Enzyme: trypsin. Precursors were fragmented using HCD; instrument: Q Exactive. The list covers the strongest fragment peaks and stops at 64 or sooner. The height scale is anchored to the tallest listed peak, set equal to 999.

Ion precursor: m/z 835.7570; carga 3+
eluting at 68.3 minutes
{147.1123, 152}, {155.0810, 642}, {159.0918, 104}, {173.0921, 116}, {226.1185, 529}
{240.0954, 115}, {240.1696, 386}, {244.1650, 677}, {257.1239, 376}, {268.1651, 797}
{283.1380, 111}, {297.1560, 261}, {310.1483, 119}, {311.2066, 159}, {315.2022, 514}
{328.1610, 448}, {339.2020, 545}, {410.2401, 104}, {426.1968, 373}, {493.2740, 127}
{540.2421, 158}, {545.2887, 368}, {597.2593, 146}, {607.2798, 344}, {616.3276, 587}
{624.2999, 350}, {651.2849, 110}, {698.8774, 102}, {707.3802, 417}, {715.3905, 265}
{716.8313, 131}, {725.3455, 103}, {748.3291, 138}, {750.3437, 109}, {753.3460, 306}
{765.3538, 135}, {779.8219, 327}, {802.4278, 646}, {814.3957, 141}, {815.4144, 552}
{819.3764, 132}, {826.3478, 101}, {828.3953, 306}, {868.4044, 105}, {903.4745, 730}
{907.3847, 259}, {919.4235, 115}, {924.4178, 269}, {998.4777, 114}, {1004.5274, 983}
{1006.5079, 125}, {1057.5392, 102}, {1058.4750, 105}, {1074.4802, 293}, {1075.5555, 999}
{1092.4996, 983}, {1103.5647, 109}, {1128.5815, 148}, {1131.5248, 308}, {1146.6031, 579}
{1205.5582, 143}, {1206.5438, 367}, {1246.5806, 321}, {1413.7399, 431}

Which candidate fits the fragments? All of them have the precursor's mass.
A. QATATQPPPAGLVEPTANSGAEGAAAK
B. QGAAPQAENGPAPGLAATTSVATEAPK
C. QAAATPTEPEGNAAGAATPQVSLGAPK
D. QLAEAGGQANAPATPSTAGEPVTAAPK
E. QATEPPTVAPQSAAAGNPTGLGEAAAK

Option B. Looking at matched b and y ions, we get 1 for A, 20 for B, 3 for C, 4 for D and 3 for E.

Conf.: near certain
Peak assignments: {"1075.5555": "y11", "1004.5274": "y10", "1092.4996": "b12", "268.1651": "internal-PGL", "903.4745": "y9", "244.1650": "y2", "802.4278": "y8", "155.0810": "internal-GP", "616.3276": "y6", "1146.6031": "y12", "339.2020": "internal-APGL", "226.1185": "internal-PQ", "315.2022": "y3", "328.1610": "b4", "1413.7399": "y15", "707.3802": "y15^2+", "257.1239": "b3", "426.1968": "internal-PQAE", "545.2887": "y5", "624.2999": "b7", "607.2798": "b7-NH3", "1246.5806": "b14", "753.3460": "b8", "1074.4802": "b12-H2O", "924.4178": "b10", "715.3905": "y7", "297.1560": "internal-APQ", "907.3847": "b10-NH3", "540.2421": "internal-PQAEN", "147.1123": "y1", "1128.5815": "y12-H2O", "597.2593": "internal-PQAENG", "310.1483": "b4-H2O", "173.0921": "internal-AT", "240.0954": "b3-NH3", "410.2401": "internal-PGLAA", "1057.5392": "y11-H2O", "698.8774": "y15-NH3^2+"}